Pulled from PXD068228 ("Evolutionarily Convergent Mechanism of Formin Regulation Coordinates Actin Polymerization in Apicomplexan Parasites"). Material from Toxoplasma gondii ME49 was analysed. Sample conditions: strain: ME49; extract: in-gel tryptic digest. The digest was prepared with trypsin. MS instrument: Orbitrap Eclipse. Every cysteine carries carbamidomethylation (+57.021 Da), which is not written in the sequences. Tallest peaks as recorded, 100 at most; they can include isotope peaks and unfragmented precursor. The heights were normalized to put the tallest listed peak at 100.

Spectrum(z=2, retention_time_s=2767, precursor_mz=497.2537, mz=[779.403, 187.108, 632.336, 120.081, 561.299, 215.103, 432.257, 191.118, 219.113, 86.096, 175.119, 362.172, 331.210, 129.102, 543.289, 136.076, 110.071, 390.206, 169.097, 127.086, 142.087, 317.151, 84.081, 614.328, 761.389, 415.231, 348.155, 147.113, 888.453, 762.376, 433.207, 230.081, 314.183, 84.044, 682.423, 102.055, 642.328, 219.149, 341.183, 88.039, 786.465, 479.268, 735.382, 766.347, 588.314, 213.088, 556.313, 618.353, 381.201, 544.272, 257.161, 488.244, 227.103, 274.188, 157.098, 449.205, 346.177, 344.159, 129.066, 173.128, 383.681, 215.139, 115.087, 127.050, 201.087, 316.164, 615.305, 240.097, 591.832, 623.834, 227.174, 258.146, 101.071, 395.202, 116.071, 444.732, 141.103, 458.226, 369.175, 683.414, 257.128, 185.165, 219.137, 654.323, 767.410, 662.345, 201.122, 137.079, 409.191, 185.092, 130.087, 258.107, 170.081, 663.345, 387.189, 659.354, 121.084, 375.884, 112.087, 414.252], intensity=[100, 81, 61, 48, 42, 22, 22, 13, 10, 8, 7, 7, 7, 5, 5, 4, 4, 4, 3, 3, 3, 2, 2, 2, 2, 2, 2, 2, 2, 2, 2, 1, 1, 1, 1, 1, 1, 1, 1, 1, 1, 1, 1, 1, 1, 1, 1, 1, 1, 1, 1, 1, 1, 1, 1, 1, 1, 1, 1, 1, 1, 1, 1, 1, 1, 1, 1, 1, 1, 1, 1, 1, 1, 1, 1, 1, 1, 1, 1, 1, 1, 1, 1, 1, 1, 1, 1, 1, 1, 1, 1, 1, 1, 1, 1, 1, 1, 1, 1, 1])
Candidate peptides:
1. DVFAETGVR | high, 99%
Modified residues: none | Backbone bonds with an ion: 7 of 8 | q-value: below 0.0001 | Protein's organism: Toxoplasma gondii
Annotated peaks: 84.044 [E-H2O immonium]; 88.039 [a1]; 102.055 [E immonium]; 112.087 [R-NH3 immonium]; 120.081 [F immonium]; 121.084 [F immonium iso1]; 129.102 [internal GV-CO]; 157.098 [internal GV]; 175.119 [y1]; 187.108 [a2]; 191.118 [internal FA-CO]; 201.087 [internal AE]; 215.103 [b2]; 219.113 [internal FA]; 257.161 [y2-NH3]; 258.146 [internal TGV]; 274.188 [y2]; 314.183 [y3-NH3]; 331.210 [y3]; 344.159 [b3-H2O]; 348.155 [internal FAE]; 362.172 [b3]; 381.201 [y7-H2O²⁺]; 387.189 [internal ETGV]; 390.206 [y7²⁺]; 415.231 [y4-NH3]; 432.257 [y4]; 433.207 [b4]; 449.205 [internal FAET]; 488.244 [precursor-H2O²⁺]; 543.289 [y5-H2O]; 544.272 [y5-NH3]; 561.299 [y5]; 614.328 [y6-H2O]; 615.305 [y6-NH3]; 632.336 [y6]; 761.389 [y7-H2O]; 762.376 [y7-NH3]; 779.403 [y7]